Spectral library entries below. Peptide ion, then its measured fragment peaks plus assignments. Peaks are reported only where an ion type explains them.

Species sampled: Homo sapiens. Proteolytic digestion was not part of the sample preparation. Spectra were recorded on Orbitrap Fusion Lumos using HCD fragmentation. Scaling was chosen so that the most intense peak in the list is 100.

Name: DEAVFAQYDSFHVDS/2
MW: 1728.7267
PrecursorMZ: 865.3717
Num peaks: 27
110.071 19 imm H
120.081 29 imm F
136.076 37 imm Y
143.118 6 AV-CO internal
171.113 4 AV internal
201.087 3 EA internal
217.082 19 a2
237.134 7 HV internal
245.077 80 b2
247.144 4 VF internal
298.104 5 b3-H2O
316.114 100 b3
318.181 3 AVF internal
372.167 4 SFH internal
387.187 7 a4
415.182 17 b4
457.204 23 y4
487.193 4 DSFH internal
586.263 6 y5-H2O
604.271 4 y5
691.304 7 y6
806.328 8 y7
969.392 12 y8
1079.447 3 y9-H2O
1080.431 9 y9-NH3
1168.489 15 y10
1315.558 21 y11
Conf.: firm, 99%